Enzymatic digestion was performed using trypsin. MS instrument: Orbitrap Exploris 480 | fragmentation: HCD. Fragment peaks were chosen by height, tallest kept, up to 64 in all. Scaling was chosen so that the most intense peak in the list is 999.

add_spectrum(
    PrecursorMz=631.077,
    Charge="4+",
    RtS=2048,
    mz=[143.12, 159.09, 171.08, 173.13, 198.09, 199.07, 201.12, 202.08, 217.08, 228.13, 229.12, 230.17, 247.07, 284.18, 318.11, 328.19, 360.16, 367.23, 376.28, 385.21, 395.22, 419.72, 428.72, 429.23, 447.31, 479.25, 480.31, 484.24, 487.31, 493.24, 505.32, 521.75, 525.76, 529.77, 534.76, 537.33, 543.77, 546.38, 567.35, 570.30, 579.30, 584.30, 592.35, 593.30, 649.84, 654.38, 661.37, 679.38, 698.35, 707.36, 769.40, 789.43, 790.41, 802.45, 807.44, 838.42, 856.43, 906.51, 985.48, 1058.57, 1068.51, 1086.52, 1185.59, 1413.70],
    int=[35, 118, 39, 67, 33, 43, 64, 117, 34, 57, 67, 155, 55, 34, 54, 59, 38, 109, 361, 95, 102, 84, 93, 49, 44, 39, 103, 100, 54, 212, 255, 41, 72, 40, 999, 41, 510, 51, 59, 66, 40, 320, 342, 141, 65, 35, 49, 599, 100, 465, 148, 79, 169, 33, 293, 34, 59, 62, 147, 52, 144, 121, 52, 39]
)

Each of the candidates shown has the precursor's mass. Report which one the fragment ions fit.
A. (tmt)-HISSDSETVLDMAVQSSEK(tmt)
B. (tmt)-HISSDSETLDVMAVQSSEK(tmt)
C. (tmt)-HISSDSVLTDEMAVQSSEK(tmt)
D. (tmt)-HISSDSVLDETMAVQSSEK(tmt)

(A)
Matched b and y fragment ions: 24 for A, 21 for B, 17 for C and 17 for D.

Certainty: 99%
Annotated peaks:
internal IS-CO 173.13
internal SE-H2O 199.07
internal IS 201.12
internal SE 217.08
internal VQ 228.13
internal LD 229.12
cleaved tag 230.17
internal DM 247.07
b3++ 284.18
internal DMA 318.11
internal VLD 328.19
internal LDM 360.16
b1 367.23
y1 376.28
b5++ 385.21
y5-H2O++ 395.22
b6-H2O++ 419.72
b6++ 428.72
b2 480.31
b7-H2O++ 484.24
y2-H2O 487.31
b7++ 493.24
y2 505.32
b8-H2O++ 534.76
b8++ 543.77
b3 567.35
b9-H2O++ 584.30
y3 592.35
b9++ 593.30
b10++ 649.84
b4 654.38
y4-H2O 661.37
y4 679.38
b11-H2O++ 698.35
b11++ 707.36
b5 769.40
y5-H2O 789.43
y5-NH3 790.41
y5 807.44
b6-H2O 838.42
b6 856.43
y6 906.51
b7 985.48
b8-H2O 1068.51
b8 1086.52
b9 1185.59
b11 1413.70